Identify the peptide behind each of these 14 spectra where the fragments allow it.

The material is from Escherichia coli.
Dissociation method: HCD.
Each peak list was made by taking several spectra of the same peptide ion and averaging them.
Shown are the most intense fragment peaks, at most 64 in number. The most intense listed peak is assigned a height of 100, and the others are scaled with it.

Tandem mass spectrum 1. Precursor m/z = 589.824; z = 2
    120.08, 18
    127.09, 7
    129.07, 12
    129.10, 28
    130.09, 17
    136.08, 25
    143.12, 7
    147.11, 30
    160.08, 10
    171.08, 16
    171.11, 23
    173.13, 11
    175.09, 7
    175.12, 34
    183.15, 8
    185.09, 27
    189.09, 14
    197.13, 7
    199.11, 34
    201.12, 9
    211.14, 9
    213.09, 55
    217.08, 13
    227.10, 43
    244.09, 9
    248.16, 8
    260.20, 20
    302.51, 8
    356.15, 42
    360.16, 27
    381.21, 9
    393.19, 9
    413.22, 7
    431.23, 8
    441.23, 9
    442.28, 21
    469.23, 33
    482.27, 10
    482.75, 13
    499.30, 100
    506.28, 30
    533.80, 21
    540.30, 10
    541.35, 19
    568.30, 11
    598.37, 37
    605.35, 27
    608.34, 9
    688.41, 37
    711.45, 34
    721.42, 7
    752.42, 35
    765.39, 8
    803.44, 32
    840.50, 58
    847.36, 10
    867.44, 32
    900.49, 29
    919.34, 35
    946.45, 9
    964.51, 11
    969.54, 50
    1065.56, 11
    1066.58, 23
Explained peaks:
y1-H2O 129.10
y1-NH3 130.09
imm(Y) 136.08
a2 143.12
y1 147.11
b2 171.11
y2-NH3 201.12
y3 381.21
y5 608.34
y6 721.42
y10 1065.56
Possible peptides:
1. IGASEINLYAK - 90%

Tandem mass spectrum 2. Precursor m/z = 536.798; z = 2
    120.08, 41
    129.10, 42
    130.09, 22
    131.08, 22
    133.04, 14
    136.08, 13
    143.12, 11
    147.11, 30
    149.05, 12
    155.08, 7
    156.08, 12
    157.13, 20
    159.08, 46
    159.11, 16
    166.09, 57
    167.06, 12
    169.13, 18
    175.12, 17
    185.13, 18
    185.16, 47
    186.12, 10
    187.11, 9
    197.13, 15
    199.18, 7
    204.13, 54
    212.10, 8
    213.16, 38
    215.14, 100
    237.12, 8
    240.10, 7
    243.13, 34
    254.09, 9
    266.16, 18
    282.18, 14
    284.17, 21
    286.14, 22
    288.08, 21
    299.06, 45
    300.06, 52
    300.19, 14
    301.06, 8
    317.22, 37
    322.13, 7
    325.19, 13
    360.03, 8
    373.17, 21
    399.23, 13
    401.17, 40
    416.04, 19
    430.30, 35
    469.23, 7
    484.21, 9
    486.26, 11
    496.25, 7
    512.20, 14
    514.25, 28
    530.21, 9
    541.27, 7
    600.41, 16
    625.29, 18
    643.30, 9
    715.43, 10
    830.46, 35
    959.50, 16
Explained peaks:
y1-H2O 129.10
y1-NH3 130.09
y1 147.11
y2-H2O 186.12
y2-NH3 187.11
y2 204.13
a2 215.14
b2 243.13
int(DGI) 286.14
int(DDG) 288.08
y3-NH3 300.19
y3 317.22
int(DGIL) 399.23
int(DDGI) 401.17
y4 430.30
b5-H2O 512.20
b5 530.21
y6 600.41
b6-H2O 625.29
b6 643.30
y7 715.43
y8 830.46
y9 959.50
Possible peptides:
1. LEDDGILIGK - 99%

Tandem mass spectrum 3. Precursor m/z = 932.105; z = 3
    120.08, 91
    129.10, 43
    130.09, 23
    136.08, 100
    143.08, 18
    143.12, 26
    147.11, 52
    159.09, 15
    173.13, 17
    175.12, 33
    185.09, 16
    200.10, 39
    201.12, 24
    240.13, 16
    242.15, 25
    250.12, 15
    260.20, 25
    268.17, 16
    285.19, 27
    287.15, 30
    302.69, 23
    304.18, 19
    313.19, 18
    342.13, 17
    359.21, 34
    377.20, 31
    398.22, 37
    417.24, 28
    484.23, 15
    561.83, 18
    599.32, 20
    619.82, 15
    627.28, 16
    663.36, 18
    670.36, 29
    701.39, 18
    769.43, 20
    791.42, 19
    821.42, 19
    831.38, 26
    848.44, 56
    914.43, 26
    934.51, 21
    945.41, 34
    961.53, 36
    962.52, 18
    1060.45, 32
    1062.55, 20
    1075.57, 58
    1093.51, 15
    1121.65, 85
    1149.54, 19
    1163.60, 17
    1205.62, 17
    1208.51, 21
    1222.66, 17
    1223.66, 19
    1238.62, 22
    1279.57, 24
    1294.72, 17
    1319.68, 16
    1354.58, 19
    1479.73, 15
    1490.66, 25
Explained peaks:
imm(F) 120.08
y1-H2O 129.10
y1-NH3 130.09
imm(Y) 136.08
y1 147.11
b3(2+) 201.12
int(AGI) 242.15
b2-NH3 287.15
b2 304.18
y3 398.22
b11(2+) 619.82
y5 627.28
b5 663.36
b12(2+) 670.36
b7 791.42
y7 831.38
b8 848.44
y8 945.41
b9 961.53
b9 M+1 962.52
y9 1060.45
b10 1075.57
b11 1238.62
y11 1354.58
Possible peptides:
1. FRPYVGAGINYTTFFDNGFNDH(cam)GK - 98%

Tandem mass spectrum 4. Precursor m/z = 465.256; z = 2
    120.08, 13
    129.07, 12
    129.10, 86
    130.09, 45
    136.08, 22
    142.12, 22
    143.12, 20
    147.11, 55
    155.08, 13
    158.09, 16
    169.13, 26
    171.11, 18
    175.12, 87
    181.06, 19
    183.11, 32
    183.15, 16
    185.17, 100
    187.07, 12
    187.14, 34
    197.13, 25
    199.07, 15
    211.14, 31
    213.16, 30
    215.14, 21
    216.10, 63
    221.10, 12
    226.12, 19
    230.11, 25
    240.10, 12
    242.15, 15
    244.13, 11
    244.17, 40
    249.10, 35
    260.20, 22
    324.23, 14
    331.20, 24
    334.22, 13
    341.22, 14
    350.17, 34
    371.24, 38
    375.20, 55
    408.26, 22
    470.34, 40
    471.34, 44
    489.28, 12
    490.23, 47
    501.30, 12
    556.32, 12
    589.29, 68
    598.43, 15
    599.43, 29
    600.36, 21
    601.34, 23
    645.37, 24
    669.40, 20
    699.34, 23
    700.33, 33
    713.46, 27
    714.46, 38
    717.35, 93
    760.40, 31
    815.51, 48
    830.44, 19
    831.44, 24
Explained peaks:
y1-NH3 158.09
y1 175.12
a2 185.17
b2 213.16
b3 341.22
y6-H2O(2+) 350.17
y3 375.20
y4 490.23
y5 589.29
y6-H2O 699.34
y6-NH3 700.33
y6 717.35
y7 830.44
Possible peptides:
1. VLQVDAER - 99%

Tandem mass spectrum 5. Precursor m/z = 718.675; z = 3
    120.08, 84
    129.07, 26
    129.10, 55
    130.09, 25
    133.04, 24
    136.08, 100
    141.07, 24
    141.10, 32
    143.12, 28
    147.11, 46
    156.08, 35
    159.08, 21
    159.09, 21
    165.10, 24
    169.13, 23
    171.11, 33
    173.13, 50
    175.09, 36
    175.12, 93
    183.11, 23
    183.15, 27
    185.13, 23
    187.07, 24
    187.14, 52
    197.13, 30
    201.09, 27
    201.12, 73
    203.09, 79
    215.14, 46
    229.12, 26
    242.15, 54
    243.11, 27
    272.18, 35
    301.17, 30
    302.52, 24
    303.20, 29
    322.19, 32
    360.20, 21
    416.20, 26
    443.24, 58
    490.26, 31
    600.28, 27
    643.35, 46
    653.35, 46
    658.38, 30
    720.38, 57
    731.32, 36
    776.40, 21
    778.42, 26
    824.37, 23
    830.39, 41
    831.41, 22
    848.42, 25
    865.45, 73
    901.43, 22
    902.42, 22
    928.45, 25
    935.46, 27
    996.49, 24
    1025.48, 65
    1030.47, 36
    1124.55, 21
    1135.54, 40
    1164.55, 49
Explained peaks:
imm(F) 120.08
imm(C(cam)) 133.04
imm(Y) 136.08
y1 175.12
y2 322.19
b5 600.28
b6 731.32
y6 778.42
b7 830.39
b7 M+1 831.41
y7-NH3 848.42
y7 865.45
b8 901.43
b8 M+1 902.42
y8 1025.48
b9 1030.47
y9 1124.55
Possible peptides:
1. LYHDAMVAEVC(cam)SSQQIFR - 99%

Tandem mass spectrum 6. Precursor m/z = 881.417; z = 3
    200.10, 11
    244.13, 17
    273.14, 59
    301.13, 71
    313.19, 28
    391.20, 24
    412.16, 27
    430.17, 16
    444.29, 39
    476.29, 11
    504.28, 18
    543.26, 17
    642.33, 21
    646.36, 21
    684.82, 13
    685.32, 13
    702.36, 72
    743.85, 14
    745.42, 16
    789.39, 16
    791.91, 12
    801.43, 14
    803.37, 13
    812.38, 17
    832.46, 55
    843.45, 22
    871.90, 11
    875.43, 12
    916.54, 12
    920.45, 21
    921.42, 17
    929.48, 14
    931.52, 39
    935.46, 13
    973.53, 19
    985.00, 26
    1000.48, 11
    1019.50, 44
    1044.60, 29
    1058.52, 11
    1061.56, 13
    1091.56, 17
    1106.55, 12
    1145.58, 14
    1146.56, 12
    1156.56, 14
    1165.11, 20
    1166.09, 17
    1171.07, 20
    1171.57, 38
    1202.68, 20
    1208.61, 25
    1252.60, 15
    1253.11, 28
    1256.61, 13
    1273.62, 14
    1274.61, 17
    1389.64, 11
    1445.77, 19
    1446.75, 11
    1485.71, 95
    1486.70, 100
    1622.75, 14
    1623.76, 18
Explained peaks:
a2 273.14
b2 301.13
b3-H2O 412.16
b3 430.17
b4 543.26
b5 642.33
b11(2+) 684.82
y6-NH3 685.32
y6 702.36
y13(2+) 743.85
b6 789.39
y7 801.43
y14-H2O(2+) 803.37
y14(2+) 812.38
precursor-H2O(3+) 875.43
b7 920.45
b15(2+) 921.42
y8 929.48
b8 1019.50
y9 1058.52
y10 1145.58
b9 1156.56
y20(2+) 1171.57
y21(2+) 1253.11
y11-H2O 1256.61
y11 1274.61
y12 1389.64
y13 1486.70
y14 1623.76
Possible peptides:
1. HYEIVFMVHPDQ(deam)SEQVPGMIER - 99%

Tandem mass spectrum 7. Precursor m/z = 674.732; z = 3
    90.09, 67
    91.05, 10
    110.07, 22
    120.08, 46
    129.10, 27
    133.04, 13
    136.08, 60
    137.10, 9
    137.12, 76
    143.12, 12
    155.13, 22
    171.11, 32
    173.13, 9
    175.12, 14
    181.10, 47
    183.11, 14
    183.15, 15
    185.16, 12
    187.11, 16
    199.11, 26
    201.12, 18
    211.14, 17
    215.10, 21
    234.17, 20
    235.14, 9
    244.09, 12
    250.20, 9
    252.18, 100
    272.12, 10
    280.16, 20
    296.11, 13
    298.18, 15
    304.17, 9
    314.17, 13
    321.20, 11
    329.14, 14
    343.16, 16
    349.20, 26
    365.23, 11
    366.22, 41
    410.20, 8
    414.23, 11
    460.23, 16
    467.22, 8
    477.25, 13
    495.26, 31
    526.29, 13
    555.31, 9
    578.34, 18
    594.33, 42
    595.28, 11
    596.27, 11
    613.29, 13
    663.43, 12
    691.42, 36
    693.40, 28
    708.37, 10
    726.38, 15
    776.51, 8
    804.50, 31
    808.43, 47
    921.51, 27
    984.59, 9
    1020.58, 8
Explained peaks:
y1-H2O 137.12
y1 155.13
y2-H2O 234.17
b2 250.20
y2 252.18
int(DGV) 272.12
int(PTV-H2O) 280.16
int(PTV) 298.18
int(DVV) 314.17
int(DGVG) 329.14
int(VEN) 343.16
y3-NH3 349.20
b3 365.23
y3 366.22
y4-H2O 477.25
y4 495.26
int(PTVLD) 526.29
b6 578.34
y5 594.33
a7 663.43
b7 691.42
y6 693.40
a8 776.51
b8 804.50
y7 808.43
y8 921.51
b10-H2O 984.59
y9 1020.58
Possible peptides:
1. LK(+8)DGVGLLPTVLDVVENPK(+8) - 99%

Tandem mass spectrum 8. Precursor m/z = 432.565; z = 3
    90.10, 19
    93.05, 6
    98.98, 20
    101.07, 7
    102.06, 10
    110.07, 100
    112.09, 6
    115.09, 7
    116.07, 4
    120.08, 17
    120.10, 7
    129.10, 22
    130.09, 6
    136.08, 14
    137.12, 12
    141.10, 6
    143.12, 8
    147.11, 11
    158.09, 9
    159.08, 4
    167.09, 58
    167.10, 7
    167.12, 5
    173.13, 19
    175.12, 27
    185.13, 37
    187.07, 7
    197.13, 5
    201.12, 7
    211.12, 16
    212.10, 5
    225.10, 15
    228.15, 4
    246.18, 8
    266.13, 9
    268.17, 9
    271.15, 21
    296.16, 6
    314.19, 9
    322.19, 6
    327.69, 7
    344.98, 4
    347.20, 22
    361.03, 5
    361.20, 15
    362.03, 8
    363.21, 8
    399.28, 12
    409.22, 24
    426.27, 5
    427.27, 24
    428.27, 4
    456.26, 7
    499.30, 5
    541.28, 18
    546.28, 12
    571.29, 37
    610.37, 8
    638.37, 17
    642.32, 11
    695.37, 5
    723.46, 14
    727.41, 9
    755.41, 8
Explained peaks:
imm(E) 102.06
imm(H) 110.07
imm(R-NH3) 112.09
y1-NH3 158.09
y1 175.12
b2-NH3 211.12
b2 228.15
y4(2+) 271.15
y5(2+) 327.69
y3 347.20
y6(2+) 363.21
a4 428.27
b4 456.26
y4 541.28
b5 571.29
b6 642.32
a7 727.41
b7 755.41
Possible peptides:
1. ARVEDALH(cam)ATR - 99%

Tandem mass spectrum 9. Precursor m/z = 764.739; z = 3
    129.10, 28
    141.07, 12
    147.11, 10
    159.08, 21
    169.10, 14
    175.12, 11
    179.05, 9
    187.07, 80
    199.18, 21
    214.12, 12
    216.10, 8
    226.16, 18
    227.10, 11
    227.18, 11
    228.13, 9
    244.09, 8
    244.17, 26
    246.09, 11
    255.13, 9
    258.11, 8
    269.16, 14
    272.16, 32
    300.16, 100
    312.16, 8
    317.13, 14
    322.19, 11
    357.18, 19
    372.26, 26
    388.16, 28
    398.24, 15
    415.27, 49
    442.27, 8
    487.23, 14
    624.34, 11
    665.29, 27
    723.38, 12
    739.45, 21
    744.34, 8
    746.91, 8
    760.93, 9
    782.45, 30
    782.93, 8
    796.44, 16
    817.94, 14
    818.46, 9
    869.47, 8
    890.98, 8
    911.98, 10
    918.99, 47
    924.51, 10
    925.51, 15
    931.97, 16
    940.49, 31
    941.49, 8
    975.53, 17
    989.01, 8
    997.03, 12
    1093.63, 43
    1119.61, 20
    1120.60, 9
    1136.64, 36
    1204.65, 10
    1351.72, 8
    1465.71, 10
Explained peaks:
y1-H2O 129.10
y1 147.11
a2 159.08
int(PA) 169.10
b2 187.07
int(IL-CO) 199.18
int(KP) 226.16
int(PE) 227.10
int(IL) 227.18
int(LGG) 228.13
int(GGM) 246.09
int(EQ) 258.11
int(PK(carb)) 269.16
b3 300.16
int(GGMA) 317.13
int(VEQ) 357.18
y3-NH3 398.24
y3 415.27
y11-NH3(2+) 624.34
y13(2+) 746.91
y7 782.45
y15(2+) 817.94
y17(2+) 911.98
y18-NH3(2+) 931.97
y18(2+) 940.49
y19(2+) 997.03
y10-NH3 1119.61
y10-NH3 M+1 1120.60
y10 1136.64
Possible peptides:
1. GEILGGMAAVEQPEKPAAQPK(carb)K - 70%
2. GEILGGMAAVEQPEK(carb)PAAQPKK - 25%
The site of the modification is ambiguous.

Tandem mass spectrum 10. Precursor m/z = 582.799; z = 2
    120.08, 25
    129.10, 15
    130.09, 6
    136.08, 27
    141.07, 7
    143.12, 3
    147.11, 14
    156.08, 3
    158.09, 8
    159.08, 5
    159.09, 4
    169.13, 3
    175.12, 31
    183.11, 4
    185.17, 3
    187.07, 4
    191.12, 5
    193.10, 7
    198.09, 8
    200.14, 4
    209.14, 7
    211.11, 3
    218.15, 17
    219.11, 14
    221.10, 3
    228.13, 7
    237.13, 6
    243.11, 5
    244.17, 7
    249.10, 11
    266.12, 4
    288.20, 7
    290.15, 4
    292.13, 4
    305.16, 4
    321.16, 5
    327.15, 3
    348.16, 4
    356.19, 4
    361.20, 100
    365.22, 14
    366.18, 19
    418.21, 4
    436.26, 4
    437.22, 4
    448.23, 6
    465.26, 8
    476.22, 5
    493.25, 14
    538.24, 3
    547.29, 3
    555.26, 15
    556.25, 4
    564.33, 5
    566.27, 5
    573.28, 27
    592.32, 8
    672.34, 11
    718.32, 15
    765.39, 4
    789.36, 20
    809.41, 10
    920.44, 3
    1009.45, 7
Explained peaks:
y1-NH3 158.09
imm(W) 159.09
y1 175.12
a2 200.14
int(HV-CO) 209.14
b2-NH3 211.11
b2 228.13
int(HV) 237.13
int(NQ) 243.11
int(QH) 266.12
b3 356.19
y2 361.20
a4 465.26
y3 476.22
b4 493.25
y4-H2O 555.26
y4-NH3 556.25
a5 564.33
y4 573.28
b5 592.32
y5 672.34
y6 809.41
y7-NH3 920.44
Possible peptides:
1. LNQHVPDWR - 99%

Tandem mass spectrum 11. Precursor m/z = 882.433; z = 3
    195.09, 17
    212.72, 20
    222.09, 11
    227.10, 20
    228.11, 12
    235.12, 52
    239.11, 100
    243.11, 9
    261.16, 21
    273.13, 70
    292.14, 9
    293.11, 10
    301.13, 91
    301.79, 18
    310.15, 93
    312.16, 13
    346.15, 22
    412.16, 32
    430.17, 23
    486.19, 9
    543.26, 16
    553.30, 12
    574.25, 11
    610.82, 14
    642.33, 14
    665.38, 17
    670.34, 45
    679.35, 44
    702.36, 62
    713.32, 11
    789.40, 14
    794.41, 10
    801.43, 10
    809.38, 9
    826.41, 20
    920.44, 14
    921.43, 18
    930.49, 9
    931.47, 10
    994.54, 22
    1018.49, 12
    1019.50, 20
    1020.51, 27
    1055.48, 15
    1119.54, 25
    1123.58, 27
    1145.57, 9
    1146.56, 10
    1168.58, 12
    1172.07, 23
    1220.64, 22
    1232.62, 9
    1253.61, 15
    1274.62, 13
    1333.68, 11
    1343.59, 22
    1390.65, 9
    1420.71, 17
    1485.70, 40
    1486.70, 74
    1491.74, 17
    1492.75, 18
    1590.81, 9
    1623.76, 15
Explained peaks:
b2 239.11
y2 261.16
b3-H2O 292.14
b3 310.15
int(PVD) 312.16
int(PVDFD) 574.25
y7 794.41
y8 931.47
y9 1018.49
b10 1055.48
y10 1119.54
y22(2+) 1168.58
y11 1232.62
y12 1333.68
y13 1420.71
y14 1491.74
y14 M+1 1492.75
y15 1590.81
Possible peptides:
1. THAPVDFDTAVASTITSHD(me)AGYINK - 99%

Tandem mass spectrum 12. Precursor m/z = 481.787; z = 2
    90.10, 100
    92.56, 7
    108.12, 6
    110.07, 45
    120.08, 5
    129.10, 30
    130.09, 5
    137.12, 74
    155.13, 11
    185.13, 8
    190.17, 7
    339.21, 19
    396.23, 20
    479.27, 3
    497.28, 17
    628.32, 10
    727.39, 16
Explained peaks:
y1-H2O 137.12
y1 155.13
y3 339.21
y4 396.23
y5-H2O 479.27
y5 497.28
y6 628.32
y7 727.39
Possible peptides:
1. K(+8)VVMTGPSK(+8) - 99%

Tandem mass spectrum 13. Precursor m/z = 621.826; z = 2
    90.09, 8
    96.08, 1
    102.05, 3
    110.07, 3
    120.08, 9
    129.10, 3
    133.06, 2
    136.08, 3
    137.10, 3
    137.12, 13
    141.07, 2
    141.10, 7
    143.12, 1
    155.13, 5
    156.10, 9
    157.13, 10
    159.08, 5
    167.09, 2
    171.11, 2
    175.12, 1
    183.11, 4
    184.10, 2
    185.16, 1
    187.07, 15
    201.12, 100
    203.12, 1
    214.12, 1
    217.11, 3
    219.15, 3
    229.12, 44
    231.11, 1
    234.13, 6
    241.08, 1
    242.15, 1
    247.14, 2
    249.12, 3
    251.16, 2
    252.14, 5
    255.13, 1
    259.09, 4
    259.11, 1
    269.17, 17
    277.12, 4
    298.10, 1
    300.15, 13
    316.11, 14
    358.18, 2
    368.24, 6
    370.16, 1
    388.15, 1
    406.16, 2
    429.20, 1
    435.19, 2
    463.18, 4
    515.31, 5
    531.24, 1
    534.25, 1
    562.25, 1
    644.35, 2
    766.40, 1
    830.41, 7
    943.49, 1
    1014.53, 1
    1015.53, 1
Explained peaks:
imm(E) 102.05
imm(F) 120.08
y1-H2O 137.12
int(LG-CO) 143.12
y1 155.13
int(GE-CO) 159.08
int(LG) 171.11
int(GE) 187.07
a2 201.12
int(VN) 214.12
int(FV-CO) 219.15
b2 229.12
int(EE-H2O) 241.08
int(ALG) 242.15
int(FV) 247.14
int(EF-CO) 249.12
y2-H2O 251.16
y2-NH3 252.14
int(EE) 259.09
int(EF-H2O) 259.11
y2 269.17
int(EF) 277.12
int(GEE-H2O) 298.10
b3 300.15
int(GEE) 316.11
y3 368.24
int(EEF-H2O) 388.15
int(EEF) 406.16
int(LGEE) 429.20
int(GEEF) 463.18
y4 515.31
y5 644.35
y7 830.41
y8 943.49
y9 1014.53
y9 M+1 1015.53
Possible peptides:
1. DIALGEEFVNK(+8) - 99%

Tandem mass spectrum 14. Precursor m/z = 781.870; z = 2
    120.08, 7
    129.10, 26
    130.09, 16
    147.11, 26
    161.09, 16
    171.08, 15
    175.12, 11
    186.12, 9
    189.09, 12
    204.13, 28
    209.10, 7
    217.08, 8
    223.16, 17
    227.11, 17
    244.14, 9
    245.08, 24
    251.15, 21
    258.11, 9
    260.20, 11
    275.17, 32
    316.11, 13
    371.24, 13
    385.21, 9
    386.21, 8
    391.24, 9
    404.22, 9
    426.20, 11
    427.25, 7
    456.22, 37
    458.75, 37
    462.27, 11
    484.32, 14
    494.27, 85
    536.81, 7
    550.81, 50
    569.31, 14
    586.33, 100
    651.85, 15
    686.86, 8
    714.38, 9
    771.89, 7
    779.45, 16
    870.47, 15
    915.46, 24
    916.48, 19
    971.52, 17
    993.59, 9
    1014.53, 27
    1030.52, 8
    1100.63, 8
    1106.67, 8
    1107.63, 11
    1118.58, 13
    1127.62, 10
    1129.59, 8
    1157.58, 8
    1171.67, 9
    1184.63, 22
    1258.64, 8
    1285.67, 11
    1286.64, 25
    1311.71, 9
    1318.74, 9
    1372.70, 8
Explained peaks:
imm(F) 120.08
y1 175.12
a2 217.08
b2 245.08
b3 316.11
y3 371.24
y4 484.32
y6 714.38
y8 870.47
y9 971.52
y10 1118.58
Possible peptides:
1. DEAEFTGVDDIPVR - 90%